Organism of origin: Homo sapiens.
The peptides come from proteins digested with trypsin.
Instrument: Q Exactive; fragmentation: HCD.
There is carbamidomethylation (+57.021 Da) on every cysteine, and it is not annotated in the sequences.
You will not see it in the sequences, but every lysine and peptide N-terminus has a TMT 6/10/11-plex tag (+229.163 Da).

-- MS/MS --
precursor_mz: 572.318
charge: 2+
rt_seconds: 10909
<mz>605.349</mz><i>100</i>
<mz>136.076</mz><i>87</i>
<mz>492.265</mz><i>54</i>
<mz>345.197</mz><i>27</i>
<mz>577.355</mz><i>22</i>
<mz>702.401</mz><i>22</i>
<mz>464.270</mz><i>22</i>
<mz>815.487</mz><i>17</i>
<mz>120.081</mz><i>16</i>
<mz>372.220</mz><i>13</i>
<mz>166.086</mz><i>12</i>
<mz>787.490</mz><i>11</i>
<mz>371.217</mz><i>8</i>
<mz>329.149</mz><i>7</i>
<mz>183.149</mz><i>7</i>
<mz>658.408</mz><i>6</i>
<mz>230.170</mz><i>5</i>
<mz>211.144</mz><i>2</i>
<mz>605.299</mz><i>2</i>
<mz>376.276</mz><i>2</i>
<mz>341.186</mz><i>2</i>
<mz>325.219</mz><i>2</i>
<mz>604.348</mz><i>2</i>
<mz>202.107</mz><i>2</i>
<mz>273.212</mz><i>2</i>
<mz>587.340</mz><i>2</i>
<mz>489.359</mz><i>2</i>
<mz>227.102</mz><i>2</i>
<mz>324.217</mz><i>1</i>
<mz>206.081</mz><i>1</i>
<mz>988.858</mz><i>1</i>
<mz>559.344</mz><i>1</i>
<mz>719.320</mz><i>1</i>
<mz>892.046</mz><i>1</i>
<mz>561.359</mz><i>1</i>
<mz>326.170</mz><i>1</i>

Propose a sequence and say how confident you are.
* DFLPLYF (confident)

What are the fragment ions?
immonium F at 120.08; immonium Y at 136.08; y1 at 166.09; LP-CO internal at 183.15; LP internal at 211.14; cleaved tag at 230.17; y2 at 329.15; b1 at 345.20; a2 at 464.27; b2 at 492.27; a3 at 577.36; b3-H2O at 587.34; b3 at 605.35; b4 at 702.40; a5 at 787.49; b5 at 815.49

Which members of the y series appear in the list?
y1 and y2.